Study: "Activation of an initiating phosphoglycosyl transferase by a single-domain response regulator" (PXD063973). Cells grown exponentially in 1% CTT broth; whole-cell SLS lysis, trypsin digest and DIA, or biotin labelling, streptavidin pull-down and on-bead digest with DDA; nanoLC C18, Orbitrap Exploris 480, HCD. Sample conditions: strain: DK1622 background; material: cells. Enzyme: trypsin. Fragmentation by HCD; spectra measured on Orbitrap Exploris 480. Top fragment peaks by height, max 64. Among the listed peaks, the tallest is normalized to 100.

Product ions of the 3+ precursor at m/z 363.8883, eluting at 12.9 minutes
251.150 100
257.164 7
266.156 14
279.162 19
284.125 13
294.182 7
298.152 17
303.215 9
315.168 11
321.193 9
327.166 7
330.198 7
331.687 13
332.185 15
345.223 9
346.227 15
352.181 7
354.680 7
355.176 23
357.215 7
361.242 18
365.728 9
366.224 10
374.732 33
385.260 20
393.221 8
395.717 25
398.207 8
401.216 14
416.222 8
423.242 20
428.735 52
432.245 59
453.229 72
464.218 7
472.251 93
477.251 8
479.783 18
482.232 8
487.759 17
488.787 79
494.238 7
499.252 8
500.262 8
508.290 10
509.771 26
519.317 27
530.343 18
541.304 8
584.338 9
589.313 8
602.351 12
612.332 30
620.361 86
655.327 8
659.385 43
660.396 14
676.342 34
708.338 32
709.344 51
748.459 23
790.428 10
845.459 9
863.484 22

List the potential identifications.
LLDKTGTLTK 99%

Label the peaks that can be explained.
int. LDK (357.215) | y3 (361.242) | y7-H2O^2+ (365.728) | y7^2+ (374.732) | y8-H2O^2+ (423.242) | y8^2+ (432.245) | y9-H2O^2+ (479.783) | y9^2+ (488.787) | y5 (519.317) | y6-H2O (602.351) | y6 (620.361) | y7 (748.459) | y8 (863.484)

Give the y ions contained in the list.
y3, y5, y6, y7, y8 and y9.

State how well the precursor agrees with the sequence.
Taking 363.8887 as the calculated m/z, the error equals -1.0 ppm.

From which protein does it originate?
Elongation factor 4 (lepA, Q1D6M1), residues 28 to 37.